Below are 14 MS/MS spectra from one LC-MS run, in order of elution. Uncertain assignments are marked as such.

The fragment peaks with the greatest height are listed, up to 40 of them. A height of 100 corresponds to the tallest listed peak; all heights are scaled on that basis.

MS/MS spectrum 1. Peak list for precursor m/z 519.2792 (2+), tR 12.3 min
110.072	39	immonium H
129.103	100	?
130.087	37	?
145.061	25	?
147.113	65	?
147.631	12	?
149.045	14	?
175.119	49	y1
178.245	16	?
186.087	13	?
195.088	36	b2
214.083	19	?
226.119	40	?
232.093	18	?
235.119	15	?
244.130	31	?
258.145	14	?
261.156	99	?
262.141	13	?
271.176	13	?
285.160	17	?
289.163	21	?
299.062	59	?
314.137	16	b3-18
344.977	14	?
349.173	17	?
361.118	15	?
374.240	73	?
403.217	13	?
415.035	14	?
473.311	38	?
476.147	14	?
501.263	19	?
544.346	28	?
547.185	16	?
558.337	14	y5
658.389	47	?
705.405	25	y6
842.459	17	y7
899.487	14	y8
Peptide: HGHFLVNGR via the M+1 peak
Confidence: firm, 99%
Alternative assignments: -
Backbone bonds with an ion: 5 of 8

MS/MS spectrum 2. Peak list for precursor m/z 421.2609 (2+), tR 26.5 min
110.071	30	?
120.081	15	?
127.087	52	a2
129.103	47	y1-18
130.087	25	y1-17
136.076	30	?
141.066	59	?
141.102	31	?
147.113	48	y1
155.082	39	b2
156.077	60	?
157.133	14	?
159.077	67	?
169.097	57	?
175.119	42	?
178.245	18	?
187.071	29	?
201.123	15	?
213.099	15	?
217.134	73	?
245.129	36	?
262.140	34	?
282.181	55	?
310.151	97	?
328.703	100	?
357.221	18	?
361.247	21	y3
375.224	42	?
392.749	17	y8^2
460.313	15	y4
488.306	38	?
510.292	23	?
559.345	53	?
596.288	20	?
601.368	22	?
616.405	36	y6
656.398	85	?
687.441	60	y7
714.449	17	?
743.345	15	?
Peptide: GPAGVVTLK
Confidence: firm, 99%
Alternative assignments: -
Mass error: +0.4 ppm
Backbone bonds with an ion: 6 of 8

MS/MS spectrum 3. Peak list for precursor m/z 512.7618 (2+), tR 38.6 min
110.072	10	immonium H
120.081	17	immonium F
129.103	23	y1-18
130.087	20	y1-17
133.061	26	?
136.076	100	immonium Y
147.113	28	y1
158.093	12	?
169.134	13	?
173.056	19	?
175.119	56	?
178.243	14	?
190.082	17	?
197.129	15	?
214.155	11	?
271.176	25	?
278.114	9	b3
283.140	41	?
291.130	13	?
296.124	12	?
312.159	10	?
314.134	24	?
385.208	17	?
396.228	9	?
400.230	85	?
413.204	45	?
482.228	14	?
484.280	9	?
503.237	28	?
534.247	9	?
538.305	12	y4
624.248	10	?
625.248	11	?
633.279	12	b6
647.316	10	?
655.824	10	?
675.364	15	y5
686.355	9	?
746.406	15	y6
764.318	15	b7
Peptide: GGYAHFMLK via the M+1 peak
Confidence: firm, 99%
Alternative assignments: -
Backbone bonds with an ion: 6 of 8

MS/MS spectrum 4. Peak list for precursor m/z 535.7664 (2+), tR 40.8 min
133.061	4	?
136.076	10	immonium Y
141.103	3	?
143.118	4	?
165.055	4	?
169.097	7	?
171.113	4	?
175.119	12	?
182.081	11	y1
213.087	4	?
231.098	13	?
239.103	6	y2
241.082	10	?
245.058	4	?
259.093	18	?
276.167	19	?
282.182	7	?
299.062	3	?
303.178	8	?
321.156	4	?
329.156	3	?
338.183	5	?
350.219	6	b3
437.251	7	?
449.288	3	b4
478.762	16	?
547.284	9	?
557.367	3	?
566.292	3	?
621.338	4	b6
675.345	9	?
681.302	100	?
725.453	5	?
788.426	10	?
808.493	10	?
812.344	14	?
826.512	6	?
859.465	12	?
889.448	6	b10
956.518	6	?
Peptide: LVHVDGPGGGY
Confidence: good, 90%
Alternative assignments: -
Mass error: -0.9 ppm
Backbone bonds with an ion: 5 of 10

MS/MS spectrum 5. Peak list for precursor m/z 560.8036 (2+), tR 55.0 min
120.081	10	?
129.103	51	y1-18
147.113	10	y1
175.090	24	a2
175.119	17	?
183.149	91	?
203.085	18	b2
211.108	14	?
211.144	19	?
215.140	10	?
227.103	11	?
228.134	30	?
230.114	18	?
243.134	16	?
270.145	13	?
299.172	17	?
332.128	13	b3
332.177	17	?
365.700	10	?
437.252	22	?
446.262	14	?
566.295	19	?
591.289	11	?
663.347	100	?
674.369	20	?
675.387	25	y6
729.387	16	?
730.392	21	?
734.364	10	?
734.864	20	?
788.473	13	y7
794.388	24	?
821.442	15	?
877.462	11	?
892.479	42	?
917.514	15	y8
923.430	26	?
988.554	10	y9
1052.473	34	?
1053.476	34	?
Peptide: MAELAQVMVK via the M+1 peak
Confidence: good, 90%
Alternative assignments: -
Backbone bonds with an ion: 5 of 9

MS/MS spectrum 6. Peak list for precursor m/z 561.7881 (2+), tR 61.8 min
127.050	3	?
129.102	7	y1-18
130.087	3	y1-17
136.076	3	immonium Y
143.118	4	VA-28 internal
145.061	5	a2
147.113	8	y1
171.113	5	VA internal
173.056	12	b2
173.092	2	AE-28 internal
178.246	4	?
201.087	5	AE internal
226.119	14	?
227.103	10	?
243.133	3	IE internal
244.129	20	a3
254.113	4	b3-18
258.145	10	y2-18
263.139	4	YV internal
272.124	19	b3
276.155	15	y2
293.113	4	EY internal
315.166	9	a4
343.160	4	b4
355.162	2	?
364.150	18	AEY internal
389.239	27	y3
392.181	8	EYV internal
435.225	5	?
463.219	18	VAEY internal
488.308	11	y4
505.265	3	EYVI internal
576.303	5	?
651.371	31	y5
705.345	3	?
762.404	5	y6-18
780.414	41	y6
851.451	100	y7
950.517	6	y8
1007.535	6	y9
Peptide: N[+0.9840]GVAEYVIEK
Confidence: firm, 99%
Alternative assignments: -
Mass error: +1.1 ppm
Backbone bonds with an ion: 9 of 9

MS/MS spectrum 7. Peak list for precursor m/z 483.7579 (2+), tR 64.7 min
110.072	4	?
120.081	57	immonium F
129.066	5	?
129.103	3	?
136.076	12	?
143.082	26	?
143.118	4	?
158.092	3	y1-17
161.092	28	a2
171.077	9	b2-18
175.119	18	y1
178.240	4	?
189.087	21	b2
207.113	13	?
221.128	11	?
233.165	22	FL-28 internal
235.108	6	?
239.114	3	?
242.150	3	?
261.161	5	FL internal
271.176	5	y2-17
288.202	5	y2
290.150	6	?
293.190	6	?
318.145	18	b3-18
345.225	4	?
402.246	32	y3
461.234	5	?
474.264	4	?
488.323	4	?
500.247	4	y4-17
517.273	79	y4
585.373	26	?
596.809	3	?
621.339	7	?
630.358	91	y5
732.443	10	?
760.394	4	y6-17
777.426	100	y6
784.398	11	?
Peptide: STFLDNLR via the M+1 peak
Confidence: firm, 99%
Alternative assignments: -
Backbone bonds with an ion: 6 of 7

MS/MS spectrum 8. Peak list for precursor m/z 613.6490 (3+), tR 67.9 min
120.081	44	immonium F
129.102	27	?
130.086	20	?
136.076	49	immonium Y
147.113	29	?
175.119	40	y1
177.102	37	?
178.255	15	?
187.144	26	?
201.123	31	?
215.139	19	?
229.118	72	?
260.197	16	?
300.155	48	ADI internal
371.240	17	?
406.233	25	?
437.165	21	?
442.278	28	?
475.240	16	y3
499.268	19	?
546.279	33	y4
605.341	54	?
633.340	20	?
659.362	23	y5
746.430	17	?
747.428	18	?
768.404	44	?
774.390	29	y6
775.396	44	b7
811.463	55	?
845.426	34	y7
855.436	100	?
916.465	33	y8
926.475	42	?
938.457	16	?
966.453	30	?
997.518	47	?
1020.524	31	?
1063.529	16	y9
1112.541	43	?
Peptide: KN[+0.9840]GIPTYFAADIAYHR via the M+1 peak
Confidence: good, 90%
Alternative assignments: -
Backbone bonds with an ion: 8 of 15

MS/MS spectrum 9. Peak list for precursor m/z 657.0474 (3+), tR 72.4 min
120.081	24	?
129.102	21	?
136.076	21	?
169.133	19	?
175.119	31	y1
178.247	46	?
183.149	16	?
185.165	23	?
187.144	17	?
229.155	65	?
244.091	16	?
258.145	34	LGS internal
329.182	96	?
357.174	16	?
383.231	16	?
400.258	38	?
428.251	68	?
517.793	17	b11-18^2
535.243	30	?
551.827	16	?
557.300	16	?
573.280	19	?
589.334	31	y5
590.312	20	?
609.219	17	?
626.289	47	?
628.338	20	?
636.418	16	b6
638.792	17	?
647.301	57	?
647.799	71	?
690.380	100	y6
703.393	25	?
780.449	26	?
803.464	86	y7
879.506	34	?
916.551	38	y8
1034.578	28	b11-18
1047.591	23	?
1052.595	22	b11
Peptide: GLRPVLGSNGTLLTTELAR via the M+1 peak
Confidence: good, 90%
Alternative assignments: -
Backbone bonds with an ion: 6 of 18

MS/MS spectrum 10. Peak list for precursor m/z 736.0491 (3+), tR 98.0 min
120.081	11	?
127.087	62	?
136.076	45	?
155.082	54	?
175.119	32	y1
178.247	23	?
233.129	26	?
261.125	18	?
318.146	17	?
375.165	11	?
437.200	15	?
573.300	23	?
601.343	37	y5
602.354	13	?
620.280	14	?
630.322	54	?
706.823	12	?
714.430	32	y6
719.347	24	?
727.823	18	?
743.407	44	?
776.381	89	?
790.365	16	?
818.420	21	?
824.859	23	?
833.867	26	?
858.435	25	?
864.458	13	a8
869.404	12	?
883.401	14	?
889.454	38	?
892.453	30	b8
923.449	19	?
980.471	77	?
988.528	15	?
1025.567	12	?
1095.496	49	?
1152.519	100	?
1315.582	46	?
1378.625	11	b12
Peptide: RPPEPDSLPMEEIIGQLQR via the M+1 peak
Confidence: fair, 80%
Alternative assignments: something unlisted (speculative, 20%)

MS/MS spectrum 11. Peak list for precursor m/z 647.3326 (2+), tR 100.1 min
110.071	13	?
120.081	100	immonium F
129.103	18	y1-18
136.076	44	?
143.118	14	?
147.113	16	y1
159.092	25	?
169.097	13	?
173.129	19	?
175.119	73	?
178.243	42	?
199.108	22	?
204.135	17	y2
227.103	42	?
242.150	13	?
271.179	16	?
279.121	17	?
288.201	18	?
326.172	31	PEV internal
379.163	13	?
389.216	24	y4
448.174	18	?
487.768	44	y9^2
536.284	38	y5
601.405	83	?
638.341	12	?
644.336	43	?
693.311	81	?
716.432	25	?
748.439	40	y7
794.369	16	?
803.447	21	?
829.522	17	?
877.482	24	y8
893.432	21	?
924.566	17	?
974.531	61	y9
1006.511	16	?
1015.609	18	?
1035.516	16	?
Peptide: N[+0.9840]GFPEVIFGQGK
Confidence: fair, 65%
Alternative assignments: NGFPEVIFGQGK via the M+1 peak (speculative, 25%)
A deamidated peptide is hard to tell from a heavier isotope of the unmodified one.

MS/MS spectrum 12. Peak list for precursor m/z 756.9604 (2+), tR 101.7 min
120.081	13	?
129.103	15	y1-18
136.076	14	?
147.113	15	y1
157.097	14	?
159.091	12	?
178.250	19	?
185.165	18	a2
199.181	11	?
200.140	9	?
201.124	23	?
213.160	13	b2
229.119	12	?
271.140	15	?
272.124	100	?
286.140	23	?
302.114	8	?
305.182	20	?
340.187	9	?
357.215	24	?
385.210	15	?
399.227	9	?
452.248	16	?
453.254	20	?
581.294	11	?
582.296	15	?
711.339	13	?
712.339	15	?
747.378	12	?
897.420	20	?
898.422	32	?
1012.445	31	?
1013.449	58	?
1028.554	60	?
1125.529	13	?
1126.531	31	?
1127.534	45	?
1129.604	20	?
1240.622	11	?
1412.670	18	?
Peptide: LVAGDIISIDIGVVK via the M+1 peak
Confidence: speculative, 30%
Alternative assignments: something unlisted (fair, 70%)

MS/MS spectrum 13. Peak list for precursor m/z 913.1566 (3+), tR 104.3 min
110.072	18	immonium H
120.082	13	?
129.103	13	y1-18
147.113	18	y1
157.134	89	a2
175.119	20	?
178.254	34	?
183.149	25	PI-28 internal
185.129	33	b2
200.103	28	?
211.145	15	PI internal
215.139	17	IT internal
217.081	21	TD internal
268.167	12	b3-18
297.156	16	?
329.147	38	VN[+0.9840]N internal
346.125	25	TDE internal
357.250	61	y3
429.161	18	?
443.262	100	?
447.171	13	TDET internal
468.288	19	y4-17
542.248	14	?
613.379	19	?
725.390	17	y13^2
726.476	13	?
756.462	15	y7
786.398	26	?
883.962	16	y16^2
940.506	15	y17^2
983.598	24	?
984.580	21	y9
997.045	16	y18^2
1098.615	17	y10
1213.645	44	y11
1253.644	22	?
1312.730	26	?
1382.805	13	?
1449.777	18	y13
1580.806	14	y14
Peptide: AITDETILISVMHVN[+0.9840]NEVGTIQPIK via the M+1 peak
Confidence: good, 85%
Alternative assignments: AITDETILISVMHVNN[+0.9840]EVGTIQPIK via the M+1 peak (speculative, 5%)
Backbone bonds with an ion: 12 of 24

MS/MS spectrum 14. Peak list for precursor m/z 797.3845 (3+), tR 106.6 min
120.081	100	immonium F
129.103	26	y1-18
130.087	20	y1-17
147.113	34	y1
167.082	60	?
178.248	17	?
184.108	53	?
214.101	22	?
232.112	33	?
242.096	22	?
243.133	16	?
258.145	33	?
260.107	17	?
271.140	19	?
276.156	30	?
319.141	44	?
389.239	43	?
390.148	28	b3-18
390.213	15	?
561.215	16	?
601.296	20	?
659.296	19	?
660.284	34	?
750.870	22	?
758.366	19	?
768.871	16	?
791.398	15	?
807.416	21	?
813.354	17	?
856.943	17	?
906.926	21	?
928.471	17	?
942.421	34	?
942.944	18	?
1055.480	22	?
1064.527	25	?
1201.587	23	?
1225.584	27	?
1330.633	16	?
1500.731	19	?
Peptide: EFMELFFPAAHTLIDYTDTK via the M+1 peak
Confidence: tentative, 40%
Alternative assignments: something unlisted (tentative, 60%)

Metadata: In terms of species, the sample is from Moorella thermoacetica ATCC 39073. Conditions of this sample: strain: ATCC 39073. The digest was prepared with trypsin. The peptide ions were fragmented by HCD; the mass spectrometer was Orbitrap Fusion Lumos.